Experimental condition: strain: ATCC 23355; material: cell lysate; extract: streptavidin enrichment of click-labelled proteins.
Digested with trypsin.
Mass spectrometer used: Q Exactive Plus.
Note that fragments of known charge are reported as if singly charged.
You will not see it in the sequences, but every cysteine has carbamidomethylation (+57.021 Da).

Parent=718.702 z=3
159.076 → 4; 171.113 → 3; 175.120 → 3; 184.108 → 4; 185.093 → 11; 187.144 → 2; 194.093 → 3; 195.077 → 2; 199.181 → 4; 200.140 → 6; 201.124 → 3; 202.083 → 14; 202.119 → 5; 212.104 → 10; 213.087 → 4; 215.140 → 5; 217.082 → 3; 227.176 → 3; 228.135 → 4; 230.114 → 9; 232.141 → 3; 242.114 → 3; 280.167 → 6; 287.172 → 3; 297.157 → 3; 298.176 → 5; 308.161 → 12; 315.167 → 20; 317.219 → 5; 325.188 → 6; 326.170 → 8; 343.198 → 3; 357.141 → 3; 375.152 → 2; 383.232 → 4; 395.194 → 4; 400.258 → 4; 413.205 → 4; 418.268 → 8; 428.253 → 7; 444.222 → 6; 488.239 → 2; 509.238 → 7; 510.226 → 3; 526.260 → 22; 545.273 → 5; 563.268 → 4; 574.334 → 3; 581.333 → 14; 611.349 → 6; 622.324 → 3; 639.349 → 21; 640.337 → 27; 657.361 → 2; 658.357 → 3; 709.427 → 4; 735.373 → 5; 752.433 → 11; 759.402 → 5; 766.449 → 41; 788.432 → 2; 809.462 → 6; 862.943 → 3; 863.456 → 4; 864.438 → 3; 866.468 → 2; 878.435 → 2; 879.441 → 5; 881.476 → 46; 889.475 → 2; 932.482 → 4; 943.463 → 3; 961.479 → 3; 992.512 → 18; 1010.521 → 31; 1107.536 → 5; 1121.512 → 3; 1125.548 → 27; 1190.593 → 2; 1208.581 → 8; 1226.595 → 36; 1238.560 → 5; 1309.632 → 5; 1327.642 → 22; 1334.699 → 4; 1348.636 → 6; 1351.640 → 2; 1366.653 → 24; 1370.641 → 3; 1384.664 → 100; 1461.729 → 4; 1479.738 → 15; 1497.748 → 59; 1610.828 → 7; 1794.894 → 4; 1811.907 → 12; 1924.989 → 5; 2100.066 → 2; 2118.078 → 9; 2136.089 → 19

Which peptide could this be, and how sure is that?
{"QTISNIIGTTDEN[Deamidated]GKYTGLK": "99%"}

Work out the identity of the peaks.
internal-GT: 159.076
internal-IG: 171.113
internal-TI-CO: 187.144
internal-II-CO: 199.181
internal-NI-CO: 200.140
y4-NH3²⁺: 201.124
internal-SN: 202.083
a2: 202.119
b2-H2O: 212.104
b2-NH3: 213.087
internal-TI: 215.140
internal-TD: 217.082
internal-II: 227.176
internal-NI: 228.135
b2: 230.114
internal-ISN-H2O: 297.157
internal-ISN: 315.167
y3: 317.219
b3-H2O: 325.188
b3-NH3: 326.170
b3: 343.198
internal-GTTD: 375.152
y4-H2O: 400.258
b4-NH3: 413.205
y4: 418.268
internal-ISNI: 428.253
b5-H2O: 526.260
y5: 581.333
b6-H2O: 639.349
b6-NH3: 640.337
b6: 657.361
y6: 709.427
b7-H2O: 752.433
y7: 766.449
b8-H2O: 809.462
y16²⁺: 862.943
y8: 881.476
y9-H2O: 992.512
y9: 1010.521
y10-H2O: 1107.536
y10: 1125.548
y11-H2O: 1208.581
y11: 1226.595
y12-H2O: 1309.632
y12: 1327.642
y13-H2O: 1366.653
b13-H2O: 1370.641
y13: 1384.664
y14-H2O: 1479.738
y14: 1497.748
y15: 1610.828
y17-NH3: 1794.894
y17: 1811.907
y18: 1924.989

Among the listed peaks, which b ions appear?
b2, b3 and b6.

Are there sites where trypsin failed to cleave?
missed=1; after K15.

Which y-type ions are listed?
y3, y4, y5, y6, y7, y8, y9, y10, y11, y12, y13, y14, y15, y16, y17 and y18.

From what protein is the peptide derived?
Phage tail sheath protein (HWQ14_08380, A0A7H8UCX9), residues 102 to 121.